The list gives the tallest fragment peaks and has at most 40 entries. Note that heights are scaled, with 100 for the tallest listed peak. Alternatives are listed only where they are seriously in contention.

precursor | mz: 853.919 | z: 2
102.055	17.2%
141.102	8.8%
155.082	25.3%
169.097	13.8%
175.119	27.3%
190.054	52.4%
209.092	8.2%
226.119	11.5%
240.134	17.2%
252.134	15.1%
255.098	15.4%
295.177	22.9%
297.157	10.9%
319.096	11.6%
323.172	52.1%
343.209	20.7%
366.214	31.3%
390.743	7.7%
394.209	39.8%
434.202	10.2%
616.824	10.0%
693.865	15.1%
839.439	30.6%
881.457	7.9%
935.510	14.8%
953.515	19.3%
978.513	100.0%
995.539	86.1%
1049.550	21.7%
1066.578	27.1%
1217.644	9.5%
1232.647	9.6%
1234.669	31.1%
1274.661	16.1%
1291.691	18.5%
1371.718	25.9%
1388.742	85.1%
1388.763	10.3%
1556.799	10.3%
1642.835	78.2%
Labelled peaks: 175.119 y1 +R, 343.209 y3 +PA, 995.539 y10, 1066.578 y11 +A, 1234.669 y13 +PA, 1291.691 y14 +G, 1388.742 y15 +P, 190.054 b1 +[+42.0106]-M[+15.9949], 319.096 b2 +E, 881.457 y9-NH3, 978.513 y10-NH3, 1049.550 y11-NH3, 1217.644 y13-NH3, 1274.661 y14-NH3, 1371.718 y15-NH3, 255.098 b2-CH4SO, 141.102 int. PA-CO, 155.082 int. PG, 169.097 int. PA, 226.119 int. GPA, 240.134 int. PAA, 252.134 int. PGP, 297.157 int. GPAA, 323.172 int. PGPA, 394.209 int. PGPAA, 102.055 imm(E)
Rank 1: [+42.0106]-M[+15.9949]EPGPAAPSSGAPRPAR - 99%
Modified residues: acetylation on the N-terminus and oxidation on M1
Theoretical neutral mass: 1705.8206 Da
Bonds covered: 8 of 16
Protein: Solute carrier family 12, member 2 (Slc12a2, E9QM38)
Residues: 1-17
Measured neutral mass: 1705.823 Da
Residues the ladder does not order: P5-A6, P8-R14, P15-A16

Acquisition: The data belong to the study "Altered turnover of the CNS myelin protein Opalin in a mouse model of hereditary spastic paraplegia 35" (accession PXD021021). Sample from Mus musculus. Protease for the digest: trypsin. Data were collected on LTQ Orbitrap Velos. Charge deconvolution was applied to those fragments whose charge was readable.